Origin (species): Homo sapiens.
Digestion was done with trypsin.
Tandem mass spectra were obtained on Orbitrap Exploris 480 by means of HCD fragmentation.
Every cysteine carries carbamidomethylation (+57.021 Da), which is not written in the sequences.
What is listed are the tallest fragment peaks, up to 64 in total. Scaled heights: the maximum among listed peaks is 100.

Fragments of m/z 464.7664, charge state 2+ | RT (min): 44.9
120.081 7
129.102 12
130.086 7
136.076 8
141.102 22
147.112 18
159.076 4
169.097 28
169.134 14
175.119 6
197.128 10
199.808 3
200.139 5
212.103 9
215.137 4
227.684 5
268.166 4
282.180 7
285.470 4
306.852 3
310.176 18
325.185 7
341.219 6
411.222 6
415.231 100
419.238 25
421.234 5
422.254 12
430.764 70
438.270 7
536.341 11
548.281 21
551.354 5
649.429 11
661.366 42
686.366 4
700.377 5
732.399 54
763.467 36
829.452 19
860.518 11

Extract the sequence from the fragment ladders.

Precursor: m/z 464.7664; charge: 2+; neutral mass: 927.518 Da.

y ladder (C-terminus first), start = water + proton (19.018):
y1 175.119: +156.101 = R
y3 419.238: +244.119 = a mass that would fit F + P, or L/I + M
y4 548.281: +129.043 = E
y5 661.366: +113.085 = L/I
y6 732.399: +71.033 = A
y7 829.452: +97.053 = P
Mass difference, last y ion to MH+: 99.07 = V

b series, read from the N-terminus, beginning at a proton (1.007):
b2 197.128: +196.121 = a mass that would fit P + V
b3 268.166: +71.038 = A

Together the steps give VPALE{244.119}R, with each open stretch written as its mass. Any L could be I.

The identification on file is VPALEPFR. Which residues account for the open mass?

244.119 Da is PF, whose residues add up to 244.121.
The whole peptide comes to 927.518 Da, against 927.518 measured.

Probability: 99%
Fragment matches: [(175.12, "y_1+"), (419.24, "y_3+"), (548.28, "y_4+"), (661.37, "y_5+"), (732.40, "y_6+"), (829.45, "y_7+"), (415.23, "y_7++"), (197.13, "b_2+"), (268.17, "b_3+"), (169.13, "a_2+"), (141.10, "internal PA-CO"), (169.10, "internal PA"), (282.18, "internal PAL"), (411.22, "internal PALE"), (120.08, "immonium F")]